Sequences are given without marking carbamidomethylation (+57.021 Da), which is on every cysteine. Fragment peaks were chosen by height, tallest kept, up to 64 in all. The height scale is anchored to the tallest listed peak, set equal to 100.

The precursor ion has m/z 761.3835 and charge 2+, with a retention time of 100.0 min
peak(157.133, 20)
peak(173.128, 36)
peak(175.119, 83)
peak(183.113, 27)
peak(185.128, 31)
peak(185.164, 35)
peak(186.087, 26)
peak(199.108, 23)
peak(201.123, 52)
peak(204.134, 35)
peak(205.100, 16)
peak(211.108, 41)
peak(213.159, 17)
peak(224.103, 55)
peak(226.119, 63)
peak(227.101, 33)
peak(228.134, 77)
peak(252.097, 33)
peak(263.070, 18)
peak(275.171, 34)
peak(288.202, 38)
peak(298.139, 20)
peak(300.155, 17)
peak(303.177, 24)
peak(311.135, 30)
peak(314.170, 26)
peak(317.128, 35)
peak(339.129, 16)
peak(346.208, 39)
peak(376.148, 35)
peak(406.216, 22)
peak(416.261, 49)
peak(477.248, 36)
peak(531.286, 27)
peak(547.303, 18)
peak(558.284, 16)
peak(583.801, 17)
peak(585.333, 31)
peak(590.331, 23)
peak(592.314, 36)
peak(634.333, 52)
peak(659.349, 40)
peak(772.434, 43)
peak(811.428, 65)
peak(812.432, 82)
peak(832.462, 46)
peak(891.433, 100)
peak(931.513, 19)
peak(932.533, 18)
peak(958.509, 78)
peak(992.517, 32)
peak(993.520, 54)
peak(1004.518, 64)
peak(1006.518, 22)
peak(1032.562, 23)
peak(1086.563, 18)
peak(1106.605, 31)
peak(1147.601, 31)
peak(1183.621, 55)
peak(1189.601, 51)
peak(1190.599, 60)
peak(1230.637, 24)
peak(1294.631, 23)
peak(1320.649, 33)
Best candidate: VQM[+15.9949]DTVELLMAAGK
Match probability: 99%
Also possible: none close
Mods: oxidation on M3
Protein's organism: Ruegeria pomeroyi
Measured neutral mass: 1520.752 Da
Stretches of unproven order: V1-Q2, T5-V6, E7-L8, G13-K14
Fragment annotation: 204.134: y(2) | 275.171: y(3) | 346.208: y(4) | 477.248: y(5) | 590.331: y(6) | 832.462: y(8) | 1032.562: y(10) | 1147.601: y(11) | 1294.631: y(12) | 228.134: b(2) | 1230.637: y(12)-CH4SO | 211.108: b(2)-NH3
Looks chimeric with: VTMGQLEQSMIQR, 2+, precursor 760.88. Ions: 175.119: y(1) | 201.123: b(2) | 303.177: y(2) | 416.261: y(3) | 547.303: y(4) | 634.333: y(5) | 891.433: y(7) | 1004.518: y(8) | 1189.601: y(10)

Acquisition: The study covers Alteromonas macleodii and Ruegeria pomeroyi DSS-3. Conditions of this sample: strain: DSS-3; material: cells; medium: acetate. The protein sample was treated with trypsin for digestion. Measured on Orbitrap Fusion.